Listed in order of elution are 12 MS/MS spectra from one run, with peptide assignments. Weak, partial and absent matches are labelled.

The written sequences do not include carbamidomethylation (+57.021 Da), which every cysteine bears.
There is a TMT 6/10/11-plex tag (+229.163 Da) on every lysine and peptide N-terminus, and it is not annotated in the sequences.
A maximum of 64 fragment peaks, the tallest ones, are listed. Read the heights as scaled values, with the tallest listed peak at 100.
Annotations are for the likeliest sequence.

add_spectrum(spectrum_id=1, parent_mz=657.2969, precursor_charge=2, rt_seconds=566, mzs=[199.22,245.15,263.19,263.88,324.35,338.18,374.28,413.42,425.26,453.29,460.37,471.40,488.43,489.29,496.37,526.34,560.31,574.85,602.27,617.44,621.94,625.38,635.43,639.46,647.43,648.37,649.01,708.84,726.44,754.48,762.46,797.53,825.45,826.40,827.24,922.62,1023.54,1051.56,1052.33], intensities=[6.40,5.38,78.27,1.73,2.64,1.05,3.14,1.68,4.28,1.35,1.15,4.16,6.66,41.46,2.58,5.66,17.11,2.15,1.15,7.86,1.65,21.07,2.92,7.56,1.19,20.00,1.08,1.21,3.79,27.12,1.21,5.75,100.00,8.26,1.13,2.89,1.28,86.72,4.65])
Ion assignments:
| m/z | ion |
|---|---|
| 263.19 | y2 +PM[+15.9949] |
| 489.29 | y4 +PE |
| 560.31 | y5 +A |
| 826.40 | y7 +EH |
| 488.43 | b2 +EE |
| 617.44 | b3 +E |
| 754.48 | b4 +H |
| 825.45 | b5 +A |
| 922.62 | b6 +P |
| 1051.56 | b7 +E |
| 526.34 | b7(2+) |
| 574.85 | b8(2+) +P |
| 245.15 | y2-18 |
| 374.28 | y3-18 |
| 460.37 | a2 |
| 726.44 | a4 |
| 797.53 | a5 |
| 648.37 | precursor-18(2+) |
| 827.24 | y7+i |
Candidates: {"EEEHAPEPM[+15.9949]": "high"}
Calculated mass: 1312.5808 Da | Matched intensity: 86% | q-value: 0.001 | Protein: Cardiomyopathy-associated protein 5 (Cmya5, Q70KF4) | Peptide ends: one end was not made by the enzyme | Order not fixed by the main ion series: E1-E2

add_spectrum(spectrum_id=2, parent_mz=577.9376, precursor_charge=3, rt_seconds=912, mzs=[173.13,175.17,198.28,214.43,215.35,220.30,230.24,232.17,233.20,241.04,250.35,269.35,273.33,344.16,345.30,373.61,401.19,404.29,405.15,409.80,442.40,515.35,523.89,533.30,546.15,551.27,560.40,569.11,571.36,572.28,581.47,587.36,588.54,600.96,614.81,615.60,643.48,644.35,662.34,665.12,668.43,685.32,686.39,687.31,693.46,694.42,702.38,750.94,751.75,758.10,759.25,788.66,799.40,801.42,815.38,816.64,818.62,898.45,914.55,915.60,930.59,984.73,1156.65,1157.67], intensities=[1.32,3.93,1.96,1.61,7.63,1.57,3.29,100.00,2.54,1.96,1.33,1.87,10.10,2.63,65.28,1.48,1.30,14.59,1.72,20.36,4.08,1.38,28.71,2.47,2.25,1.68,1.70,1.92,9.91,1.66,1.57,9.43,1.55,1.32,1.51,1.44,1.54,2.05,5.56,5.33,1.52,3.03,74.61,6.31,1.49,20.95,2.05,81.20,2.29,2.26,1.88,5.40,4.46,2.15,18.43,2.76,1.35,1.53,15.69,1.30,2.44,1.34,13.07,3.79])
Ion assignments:
| m/z | ion |
|---|---|
| 175.17 | y1 +R |
| 232.17 | y2 +G |
| 404.29 | y4 +GN[+0.9840] |
| 533.30 | y5 +E |
| 662.34 | y6 +E |
| 409.80 | y7(2+) +R |
| 523.89 | y9(2+) +LD |
| 694.42 | y12(2+) +PED |
| 345.30 | b1 +D |
| 442.40 | b2 +P |
| 571.36 | b3 +E |
| 686.39 | b4 +D |
| 799.40 | b5 +L |
| 914.55 | b6 +D |
| 665.12 | b9(2+) +REE |
| 750.94 | b11(2+) +GN[+0.9840] |
| 644.35 | y6-18 |
| 801.42 | y7-17 |
| 685.32 | y12-18(2+) |
| 405.15 | y4+i |
| 572.28 | b3+i |
| 687.31 | b4+i |
| 915.60 | b6+i |
Candidates: {"DPEDLDREEGN[+0.9840]GR": "high"}
Calculated mass: 1730.7910 Da | Matched intensity: 79% | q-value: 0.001 | Protein: Nexilin (Nexn, Q7TPW1) | Position in protein: 123-135 | Order not fixed by the main ion series: G10-N11

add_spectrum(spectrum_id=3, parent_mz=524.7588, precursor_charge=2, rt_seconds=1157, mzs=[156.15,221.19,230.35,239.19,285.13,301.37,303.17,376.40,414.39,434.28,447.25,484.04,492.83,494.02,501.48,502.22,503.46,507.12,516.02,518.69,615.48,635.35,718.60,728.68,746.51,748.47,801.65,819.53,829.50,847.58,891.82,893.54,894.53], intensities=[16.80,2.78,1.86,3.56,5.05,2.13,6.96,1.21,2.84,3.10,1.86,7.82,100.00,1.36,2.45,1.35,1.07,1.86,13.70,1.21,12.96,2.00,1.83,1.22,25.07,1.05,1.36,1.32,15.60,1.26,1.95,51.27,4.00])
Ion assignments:
| m/z | ion |
|---|---|
| 156.15 | y1 +H |
| 303.17 | y2 +M[+15.9949] |
| 434.28 | y3 +M |
| 635.35 | y5 +SN |
| 301.37 | b1 +A |
| 414.39 | b2 +L |
| 501.48 | b3 +S |
| 615.48 | b4 +N |
| 746.51 | b5 +M |
| 893.54 | b6 +M[+15.9949] |
| 285.13 | y2-18 |
| 516.02 | precursor-18(2+) |
| 894.53 | b6+i |
Candidates: {"ALSNMM[+15.9949]H": "high"}
Calculated mass: 1047.5044 Da | Matched intensity: 49% | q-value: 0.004 | Protein: Troponin T, cardiac muscle (Tnnt2, P50752) | Position in protein: 190-196 | Peptide ends: one end was not made by the enzyme | Order not fixed by the main ion series: none

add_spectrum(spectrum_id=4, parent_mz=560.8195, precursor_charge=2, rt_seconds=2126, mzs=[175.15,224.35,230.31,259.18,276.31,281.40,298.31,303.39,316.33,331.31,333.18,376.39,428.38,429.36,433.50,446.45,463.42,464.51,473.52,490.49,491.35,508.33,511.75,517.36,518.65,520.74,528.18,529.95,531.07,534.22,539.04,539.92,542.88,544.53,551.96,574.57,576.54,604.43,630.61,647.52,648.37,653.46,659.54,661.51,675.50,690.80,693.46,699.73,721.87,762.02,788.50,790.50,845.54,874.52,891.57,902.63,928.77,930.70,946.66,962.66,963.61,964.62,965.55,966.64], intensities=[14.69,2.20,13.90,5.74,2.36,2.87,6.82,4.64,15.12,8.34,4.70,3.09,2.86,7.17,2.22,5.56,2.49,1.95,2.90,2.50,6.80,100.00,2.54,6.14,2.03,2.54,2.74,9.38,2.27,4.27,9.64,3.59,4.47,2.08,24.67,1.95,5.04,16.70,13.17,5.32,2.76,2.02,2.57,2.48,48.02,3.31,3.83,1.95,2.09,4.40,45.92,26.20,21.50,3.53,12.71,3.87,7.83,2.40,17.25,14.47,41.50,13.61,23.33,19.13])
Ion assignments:
| m/z | ion |
|---|---|
| 175.15 | y1 +R |
| 276.31 | y2 +T |
| 333.18 | y3 +G |
| 446.45 | y4 +L |
| 517.36 | y5 +A |
| 630.61 | y6 +L |
| 790.50 | y7 +C |
| 331.31 | b1 +T |
| 491.35 | b2 +C |
| 604.43 | b3 +L |
| 675.50 | b4 +A |
| 788.50 | b5 +L |
| 845.54 | b6 +G |
| 946.66 | b7 +T |
| 428.38 | y4-18 |
| 429.36 | y4-17 |
| 303.39 | a1 |
| 463.42 | a2 |
| 576.54 | a3 |
| 551.96 | precursor-18(2+) |
Candidates: {"TCLALGTR": "high"}
Calculated mass: 1119.6273 Da | Matched intensity: 43% | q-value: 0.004 | Peptide ends: one end was not made by the enzyme | Order not fixed by the main ion series: none

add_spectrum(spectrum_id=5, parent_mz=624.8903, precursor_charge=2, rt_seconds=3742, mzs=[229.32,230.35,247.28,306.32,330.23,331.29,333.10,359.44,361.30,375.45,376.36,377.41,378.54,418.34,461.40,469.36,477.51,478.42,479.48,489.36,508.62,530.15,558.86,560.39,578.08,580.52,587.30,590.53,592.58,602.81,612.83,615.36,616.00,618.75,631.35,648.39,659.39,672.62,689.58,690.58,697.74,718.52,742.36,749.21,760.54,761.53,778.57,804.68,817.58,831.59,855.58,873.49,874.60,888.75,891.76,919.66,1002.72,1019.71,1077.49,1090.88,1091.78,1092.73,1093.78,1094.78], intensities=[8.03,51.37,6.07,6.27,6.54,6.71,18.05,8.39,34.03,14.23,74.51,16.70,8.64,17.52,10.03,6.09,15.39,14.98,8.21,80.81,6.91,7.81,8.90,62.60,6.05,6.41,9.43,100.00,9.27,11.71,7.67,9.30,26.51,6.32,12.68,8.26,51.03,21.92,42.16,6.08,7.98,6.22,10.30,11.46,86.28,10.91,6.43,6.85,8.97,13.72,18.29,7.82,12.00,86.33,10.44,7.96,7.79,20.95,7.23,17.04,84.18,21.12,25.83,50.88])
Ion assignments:
| m/z | ion |
|---|---|
| 376.36 | y1 +K |
| 590.53 | y3 +TL |
| 689.58 | y4 +V |
| 831.59 | y6 +AA |
| 888.75 | y7 +G |
| 361.30 | b1 +M |
| 418.34 | b2 +G |
| 560.39 | b4 +AA |
| 659.39 | b5 +V |
| 873.49 | b7 +TL |
| 855.58 | b7-18 |
| 461.40 | a3 |
| 489.36 | b3 or y2 |
| 760.54 | y5 or b6 |
| 616.00 | precursor-18(2+) |
| 377.41 | y1+i |
| 690.58 | y4+i |
Candidates: {"MGAAVTLK": "high"}
Calculated mass: 1247.7677 Da | Matched intensity: 53% | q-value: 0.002 | Protein: Ubiquinone biosynthesis protein COQ9, mitochondrial (Coq9, Q8K1Z0) | Position in protein: 297-304 | Peptide ends: one end was not made by the enzyme | Order not fixed by the main ion series: T6-L7

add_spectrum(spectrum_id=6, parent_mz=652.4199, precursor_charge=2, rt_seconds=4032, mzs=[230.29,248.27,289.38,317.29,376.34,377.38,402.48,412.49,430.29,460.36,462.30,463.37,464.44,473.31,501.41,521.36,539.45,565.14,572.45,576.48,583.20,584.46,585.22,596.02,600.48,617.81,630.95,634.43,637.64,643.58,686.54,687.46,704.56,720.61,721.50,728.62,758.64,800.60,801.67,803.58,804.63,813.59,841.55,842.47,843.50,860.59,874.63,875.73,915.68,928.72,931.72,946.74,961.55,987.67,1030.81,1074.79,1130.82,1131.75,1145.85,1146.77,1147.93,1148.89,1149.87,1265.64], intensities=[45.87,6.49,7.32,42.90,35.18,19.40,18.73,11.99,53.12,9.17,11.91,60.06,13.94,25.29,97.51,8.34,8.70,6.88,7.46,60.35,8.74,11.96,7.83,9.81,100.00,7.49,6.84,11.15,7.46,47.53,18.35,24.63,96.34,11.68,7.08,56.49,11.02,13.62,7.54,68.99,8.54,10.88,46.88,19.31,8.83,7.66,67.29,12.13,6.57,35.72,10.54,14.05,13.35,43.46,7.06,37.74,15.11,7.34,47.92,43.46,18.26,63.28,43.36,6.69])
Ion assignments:
| m/z | ion |
|---|---|
| 376.34 | y1 +K |
| 463.37 | y2 +S |
| 576.48 | y3 +L |
| 704.56 | y4 +Q |
| 803.58 | y5 +V |
| 874.63 | y6 +A |
| 987.67 | y7 +L |
| 317.29 | b1 +S |
| 430.29 | b2 +L |
| 501.41 | b3 +A |
| 600.48 | b4 +V |
| 728.62 | b5 +Q |
| 841.55 | b6 +L |
| 928.72 | b7 +S |
| 686.54 | y4-18 |
| 687.46 | y4-17 |
| 412.49 | b2-18 |
| 289.38 | a1 |
| 473.31 | a3 |
| 572.45 | a4 |
| 813.59 | a6 |
| 402.48 | y5(2+) or a2 |
| 643.58 | precursor-18(2+) |
| 464.44 | y2+i |
| 804.63 | y5+i |
| 842.47 | b6+i |
| 875.73 | y6+i |
Candidates: {"SLAVQLSK": "high"}
Calculated mass: 1302.8277 Da | Matched intensity: 65% | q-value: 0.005 | Protein: ATPase GET3 (Get3, O54984) | Position in protein: 56-63 | Peptide ends: one end was not made by the enzyme | Order not fixed by the main ion series: none

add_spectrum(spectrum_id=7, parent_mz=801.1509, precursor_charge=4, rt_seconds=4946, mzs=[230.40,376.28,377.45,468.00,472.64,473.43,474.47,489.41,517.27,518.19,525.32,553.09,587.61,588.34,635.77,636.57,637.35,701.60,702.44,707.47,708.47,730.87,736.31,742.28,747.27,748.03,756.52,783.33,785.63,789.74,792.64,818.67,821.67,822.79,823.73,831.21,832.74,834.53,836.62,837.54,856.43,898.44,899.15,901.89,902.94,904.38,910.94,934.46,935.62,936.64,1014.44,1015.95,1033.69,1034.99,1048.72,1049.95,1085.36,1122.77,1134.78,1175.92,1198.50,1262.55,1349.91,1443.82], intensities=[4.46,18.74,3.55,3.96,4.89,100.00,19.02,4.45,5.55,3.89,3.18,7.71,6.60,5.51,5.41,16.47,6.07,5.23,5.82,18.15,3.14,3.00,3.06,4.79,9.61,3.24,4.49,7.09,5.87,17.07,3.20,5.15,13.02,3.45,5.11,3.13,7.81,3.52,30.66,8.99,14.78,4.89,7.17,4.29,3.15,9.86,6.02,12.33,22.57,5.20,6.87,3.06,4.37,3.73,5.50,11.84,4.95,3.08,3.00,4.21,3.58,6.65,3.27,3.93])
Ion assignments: -
Candidates: no peptide assigned

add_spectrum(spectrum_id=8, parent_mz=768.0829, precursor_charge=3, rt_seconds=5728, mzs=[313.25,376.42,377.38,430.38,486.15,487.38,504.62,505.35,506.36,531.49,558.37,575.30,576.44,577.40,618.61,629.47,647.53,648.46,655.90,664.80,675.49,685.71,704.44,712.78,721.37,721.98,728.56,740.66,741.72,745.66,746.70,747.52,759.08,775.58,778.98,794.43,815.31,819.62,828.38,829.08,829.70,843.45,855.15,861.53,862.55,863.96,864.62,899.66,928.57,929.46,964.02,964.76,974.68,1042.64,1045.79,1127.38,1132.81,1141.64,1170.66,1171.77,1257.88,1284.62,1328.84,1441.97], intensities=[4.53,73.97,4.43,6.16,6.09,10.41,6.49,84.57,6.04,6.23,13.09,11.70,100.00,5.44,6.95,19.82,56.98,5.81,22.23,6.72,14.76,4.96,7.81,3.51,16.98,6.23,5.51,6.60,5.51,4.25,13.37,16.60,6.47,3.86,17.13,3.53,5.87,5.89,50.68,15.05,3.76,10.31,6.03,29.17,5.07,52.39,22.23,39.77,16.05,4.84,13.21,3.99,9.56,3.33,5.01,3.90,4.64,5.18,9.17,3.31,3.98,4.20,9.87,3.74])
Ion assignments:
| m/z | ion |
|---|---|
| 376.42 | y1 +K |
| 505.35 | y2 +E |
| 576.44 | y3 +A |
| 647.53 | y4 +A |
| 746.70 | y5 +V |
| 861.53 | y6 +D |
| 974.68 | y7 +I |
| 1045.79 | y8 +A |
| 1132.81 | y9 +S |
| 430.38 | b2 +TV |
| 531.49 | b3 +T |
| 618.61 | b4 +S |
| 928.57 | b6 +FY |
| 1042.64 | b7 +N |
| 1170.66 | b8 +Q |
| 1257.88 | b9 +S |
| 1328.84 | b10 +A |
| 1441.97 | b11 +I |
| 721.37 | b11(2+) |
| 778.98 | b12(2+) +D |
| 828.38 | b13(2+) +V |
| 863.96 | b14(2+) +A |
| 899.66 | b15(2+) +A |
| 964.02 | b16(2+) +E |
| 487.38 | y2-18 |
| 728.56 | y5-18 |
| 747.52 | b5-18 |
| 655.90 | b10-18(2+) |
| 819.62 | b13-18(2+) |
| 855.15 | b14-18(2+) |
| 629.47 | b9(2+) or y4-18 |
| 377.38 | y1+i |
| 506.36 | y2+i |
| 577.40 | y3+i |
| 648.46 | y4+i |
| 862.55 | y6+i |
| 929.46 | b6+i |
| 1171.77 | b8+i |
Candidates: {"TVTSFYNQSAIDVAAEK": "high"}
Calculated mass: 2301.2258 Da | Matched intensity: 80% | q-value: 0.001 | Protein: Branched-chain alpha-ketoacid dehydrogenase kinase (Bckdk, O55028) | Position in protein: 49-65 | Order not fixed by the main ion series: T1-V2, F5-Y6

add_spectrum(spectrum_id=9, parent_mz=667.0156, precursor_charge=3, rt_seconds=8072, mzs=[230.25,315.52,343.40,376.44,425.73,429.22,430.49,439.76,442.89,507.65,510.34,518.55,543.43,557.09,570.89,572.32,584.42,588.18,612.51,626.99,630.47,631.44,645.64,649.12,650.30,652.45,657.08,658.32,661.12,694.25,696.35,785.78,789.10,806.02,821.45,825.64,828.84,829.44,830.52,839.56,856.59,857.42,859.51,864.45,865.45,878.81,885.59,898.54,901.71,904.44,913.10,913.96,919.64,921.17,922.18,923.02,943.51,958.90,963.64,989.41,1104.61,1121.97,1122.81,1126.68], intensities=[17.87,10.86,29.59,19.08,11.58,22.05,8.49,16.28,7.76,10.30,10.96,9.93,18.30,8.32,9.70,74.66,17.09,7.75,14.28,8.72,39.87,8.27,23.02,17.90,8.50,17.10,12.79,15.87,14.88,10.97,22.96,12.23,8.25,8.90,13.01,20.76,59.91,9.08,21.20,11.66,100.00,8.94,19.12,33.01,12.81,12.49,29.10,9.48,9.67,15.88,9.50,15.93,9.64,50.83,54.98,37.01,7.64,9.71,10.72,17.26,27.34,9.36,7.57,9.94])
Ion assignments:
| m/z | ion |
|---|---|
| 510.34 | y4 |
| 696.35 | y6 +SV |
| 859.51 | y7 +Y |
| 785.78 | y13(2+) |
| 828.84 | y14(2+) +S |
| 343.40 | b1 +I |
| 543.43 | b3 +SL |
| 630.47 | b4 +S |
| 570.89 | b8(2+) |
| 652.45 | b9(2+) +Y |
| 789.10 | b12(2+) +SVS |
| 839.56 | b13(2+) +T |
| 913.10 | b14(2+) +F |
| 1104.61 | y9-17 |
| 830.52 | b13-18(2+) |
| 430.49 | y7(2+) or b2 |
| 661.12 | precursor-18(3+) |
| 631.44 | b4+i |
Candidates: {"ISLSPEYVYSVSTFR plus a sodium ion in place of a proton (+21.982 Da), site not determined": "fairly high"}
Protein: Collagen alpha-3(VI) chain (Col6a3, E9PWQ3) | Position in protein: 1378-1392

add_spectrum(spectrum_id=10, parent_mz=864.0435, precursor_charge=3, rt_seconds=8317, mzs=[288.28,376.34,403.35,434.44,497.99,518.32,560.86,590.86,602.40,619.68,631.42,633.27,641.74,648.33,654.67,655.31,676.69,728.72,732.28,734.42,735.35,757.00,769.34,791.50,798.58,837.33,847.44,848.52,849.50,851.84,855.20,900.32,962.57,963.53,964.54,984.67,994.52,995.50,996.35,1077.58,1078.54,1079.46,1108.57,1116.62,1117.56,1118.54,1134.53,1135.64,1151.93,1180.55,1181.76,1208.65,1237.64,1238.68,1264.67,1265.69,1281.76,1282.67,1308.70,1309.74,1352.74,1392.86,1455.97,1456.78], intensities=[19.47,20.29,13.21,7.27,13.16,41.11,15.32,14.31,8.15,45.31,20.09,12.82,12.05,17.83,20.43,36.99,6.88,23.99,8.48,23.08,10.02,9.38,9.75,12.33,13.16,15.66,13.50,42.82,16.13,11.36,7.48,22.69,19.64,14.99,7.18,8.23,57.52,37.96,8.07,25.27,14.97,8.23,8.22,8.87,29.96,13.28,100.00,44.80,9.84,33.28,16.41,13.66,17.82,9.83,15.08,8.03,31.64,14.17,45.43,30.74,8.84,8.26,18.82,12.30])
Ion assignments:
| m/z | ion |
|---|---|
| 288.28 | y2 +LR |
| 403.35 | y3 +D |
| 518.32 | y4 +D |
| 631.42 | y5 +L |
| 791.50 | y6 +C |
| 848.52 | y7 +G |
| 962.57 | y8 +N |
| 1077.58 | y9 +D |
| 1134.53 | y10 +G |
| 1281.76 | y11 +F |
| 641.74 | y11(2+) |
| 1352.74 | y12 +A |
| 676.69 | y12(2+) |
| 798.58 | y14(2+) +WG |
| 734.42 | b4 |
| 994.52 | b6 +ME |
| 497.99 | b6(2+) |
| 1180.55 | b7 +W |
| 1237.64 | b8 +G |
| 1308.70 | b9 +A |
| 728.72 | b10(2+) +F |
| 757.00 | b11(2+) +G |
| 1117.56 | y10-17 |
| 602.40 | b3-18 |
| 847.44 | b5-18 |
| 735.35 | b4+i |
| 849.50 | y7+i |
| 963.53 | y8+i |
| 995.50 | b6+i |
| 1078.54 | y9+i |
| 1118.54 | y10-17+i |
| 1135.64 | y10+i |
| 1238.68 | b8+i |
| 1282.67 | y11+i |
| 1309.74 | b9+i |
Candidates: {"MCVNMEWGAFGDNGCLDDLR isolated at M+1": "medium", "MCVNMEWGAFGDN[+0.9840]GCLDDLR": "very low", "MCVN[+0.9840]MEWGAFGDNGCLDDLR": "very low"}
A deamidated peptide is hard to tell from a heavier isotope of the unmodified one.
Protein: Hexokinase-2 (Hk2, O08528) | Position in protein: 703-722

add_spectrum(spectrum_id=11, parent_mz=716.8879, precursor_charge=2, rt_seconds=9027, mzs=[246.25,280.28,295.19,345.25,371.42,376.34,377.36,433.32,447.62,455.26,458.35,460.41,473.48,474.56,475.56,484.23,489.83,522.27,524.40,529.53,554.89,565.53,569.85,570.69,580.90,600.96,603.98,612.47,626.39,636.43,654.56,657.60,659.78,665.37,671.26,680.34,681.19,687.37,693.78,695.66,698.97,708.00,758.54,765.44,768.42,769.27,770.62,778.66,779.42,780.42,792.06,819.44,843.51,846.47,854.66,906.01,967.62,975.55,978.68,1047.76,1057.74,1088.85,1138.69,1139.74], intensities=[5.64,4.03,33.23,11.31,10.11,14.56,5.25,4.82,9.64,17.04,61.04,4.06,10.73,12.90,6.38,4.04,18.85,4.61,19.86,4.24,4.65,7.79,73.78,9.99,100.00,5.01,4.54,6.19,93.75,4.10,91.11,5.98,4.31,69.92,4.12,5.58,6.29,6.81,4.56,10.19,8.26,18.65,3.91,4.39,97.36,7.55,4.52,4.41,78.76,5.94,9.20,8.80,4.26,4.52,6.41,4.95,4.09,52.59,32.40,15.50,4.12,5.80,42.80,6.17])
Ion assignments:
| m/z | ion |
|---|---|
| 295.19 | y2 +IY |
| 455.26 | y3 +C |
| 665.37 | y5 +PL |
| 779.42 | y6 +N |
| 975.55 | y8 +PV |
| 345.25 | b1 +D |
| 458.35 | b2 +I |
| 654.56 | b4 +PV |
| 768.42 | b5 +N |
| 978.68 | b7 +PL |
| 1138.69 | b8 +C |
| 636.43 | b4-18 |
| 708.00 | precursor-18(2+) |
| 769.27 | b5+i |
| 780.42 | y6+i |
| 1139.74 | b8+i |
Candidates: {"DIPVNPLCIY": "high"}
Calculated mass: 1431.7635 Da | Matched intensity: 52% | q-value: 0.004 | Protein: Antithrombin-III (Serpinc1, P32261) | Position in protein: 47-56 | Peptide ends: one end was not made by the enzyme | Order not fixed by the main ion series: P3-V4, P6-L7, I9-Y10

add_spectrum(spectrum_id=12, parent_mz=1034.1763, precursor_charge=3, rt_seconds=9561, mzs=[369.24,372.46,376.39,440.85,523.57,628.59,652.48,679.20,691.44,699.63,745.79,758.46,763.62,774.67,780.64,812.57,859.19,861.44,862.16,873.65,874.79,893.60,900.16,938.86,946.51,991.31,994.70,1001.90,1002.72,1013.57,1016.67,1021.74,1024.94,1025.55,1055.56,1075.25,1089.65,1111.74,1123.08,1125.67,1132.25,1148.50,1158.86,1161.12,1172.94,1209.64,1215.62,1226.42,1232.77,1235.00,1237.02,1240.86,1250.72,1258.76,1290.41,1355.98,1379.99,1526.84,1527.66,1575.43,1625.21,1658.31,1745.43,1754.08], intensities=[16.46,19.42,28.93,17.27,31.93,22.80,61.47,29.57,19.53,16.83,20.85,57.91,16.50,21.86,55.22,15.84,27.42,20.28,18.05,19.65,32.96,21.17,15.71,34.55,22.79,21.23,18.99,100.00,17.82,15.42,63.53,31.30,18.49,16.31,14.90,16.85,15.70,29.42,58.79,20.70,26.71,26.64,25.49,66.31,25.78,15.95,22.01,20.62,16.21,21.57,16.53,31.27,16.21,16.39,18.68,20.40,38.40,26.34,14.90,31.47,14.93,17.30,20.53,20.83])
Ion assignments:
| m/z | ion |
|---|---|
| 376.39 | y1 +K |
| 523.57 | y2 +F |
| 652.48 | y3 +E |
| 780.64 | y4 +Q |
| 893.60 | y5 +I |
| 1021.74 | y6 +Q |
| 1123.08 | y7 +T |
| 1250.72 | y8 +Q |
| 1379.99 | y9 +E |
| 1526.84 | y10 +F |
| 946.51 | y13(2+) +FSM |
| 628.59 | b3 +RIE |
| 1209.64 | b9 |
| 679.20 | b10(2+) +F |
| 861.44 | b13(2+) +SMF |
| 1161.12 | b18(2+) |
| 763.62 | y4-17 |
| 1232.77 | y8-18 |
| 1111.74 | b9-98 |
| 1258.76 | b10-98 |
| 1055.56 | b17-98(2+) |
| 1240.86 | b20-98(2+) |
| 812.57 | b13-98(2+) or b6-17 |
| 1001.90 | precursor-98(3+) |
| 1527.66 | y10+i |
Candidates: {"RIEGGSS[+79.9663]NVFSMFEQTQIQEFK": "very low", "RIEGGS[+79.9663]SNVFSMFEQTQIQEFK": "very low", "RIEGGSSNVFS[+79.9663]MFEQTQIQEFK": "very low"}
These differ only in where the modification sits.

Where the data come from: Sample species: Mus musculus. Conditions of this sample: strain: Diversity Outbred; material: heart; mixed in run: 10 mice of ages 6, 12 and 18 months, both sexes. For digestion, trypsin was used. Tandem mass spectra were obtained on Orbitrap Fusion by means of CID fragmentation. Fragments were measured at unit resolution, so match them within 0.5 m/z.